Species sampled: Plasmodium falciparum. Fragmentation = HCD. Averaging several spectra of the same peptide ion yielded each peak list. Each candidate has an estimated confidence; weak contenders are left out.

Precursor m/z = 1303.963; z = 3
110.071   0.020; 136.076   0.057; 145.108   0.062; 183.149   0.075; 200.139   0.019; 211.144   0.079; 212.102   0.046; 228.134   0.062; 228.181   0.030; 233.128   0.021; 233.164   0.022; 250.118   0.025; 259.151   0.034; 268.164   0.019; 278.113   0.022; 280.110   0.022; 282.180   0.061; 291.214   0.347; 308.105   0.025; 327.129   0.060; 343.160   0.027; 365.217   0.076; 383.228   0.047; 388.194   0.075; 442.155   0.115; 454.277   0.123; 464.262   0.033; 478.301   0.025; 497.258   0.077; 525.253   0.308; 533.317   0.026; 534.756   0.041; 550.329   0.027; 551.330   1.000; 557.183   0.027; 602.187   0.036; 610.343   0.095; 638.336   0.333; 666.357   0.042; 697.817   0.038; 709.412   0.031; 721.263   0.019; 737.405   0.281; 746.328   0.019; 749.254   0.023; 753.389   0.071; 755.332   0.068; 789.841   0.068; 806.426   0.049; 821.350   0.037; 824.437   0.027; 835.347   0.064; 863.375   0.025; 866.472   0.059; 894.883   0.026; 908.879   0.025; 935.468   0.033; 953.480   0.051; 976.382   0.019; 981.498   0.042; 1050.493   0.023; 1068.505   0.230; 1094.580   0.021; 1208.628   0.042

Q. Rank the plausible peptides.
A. (+144.10)-NEHLVSEDPNDDC(+57.02)FINYPLATINLDISDPYK(+144.10) (prob. 0.99)

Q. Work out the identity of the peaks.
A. 110.071 imm. H | 136.076 imm. Y | 145.108 tag ion | 183.149 int. PL-CO | 200.139 int. IN-CO | 211.144 int. PL | 212.102 int. PN | 228.134 int. IN | 250.118 int. NY-CO | 259.151 b1+ | 278.113 int. NY | 280.110 int. C(+57.02)F-CO | 282.180 int. PLA | 291.214 y1+ | 308.105 int. C(+57.02)F | 327.129 int. DPN | 343.160 int. NLD | 383.228 int. PLAT | 388.194 b2+ | 442.155 int. DPND | 454.277 y2+ | 497.258 a3+ | 525.253 b3+ | 533.317 y3-H2O+ | 534.756 b8++ | 551.330 y3+ | 602.187 int. PNDDC(+57.02) | 610.343 a4+ | 638.336 b4+ | 666.357 y4+ | 697.817 b11++ | 709.412 a5+ | 737.405 b5+ | 746.328 b12-H2O++ | 749.254 int. PNDDC(+57.02)F | 753.389 y5+ | 755.332 b12++ | 806.426 b6-H2O+ | 824.437 b6+ | 835.347 b13++ | 866.472 y6+ | 908.879 b14++ | 935.468 b7-H2O+ | 953.480 b7+ | 981.498 y7+ | 1050.493 b8-H2O+ | 1068.505 b8+ | 1094.580 y8+ | 1208.628 y9+

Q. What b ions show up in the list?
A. b1, b2, b3, b4, b5, b6, b7, b8, b11, b12, b13 and b14.

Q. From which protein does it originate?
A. High molecular weight rhoptry protein 2 (RhopH2, C0H571), residues 1332 to 1362.

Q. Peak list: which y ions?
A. y1, y2, y3, y4, y5, y6, y7, y8 and y9.

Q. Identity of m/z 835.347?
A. The ion b13++ gives the peak at m/z 835.347; it corresponds to the first 13 residues (NEHLVSEDPNDDC), charge 2+.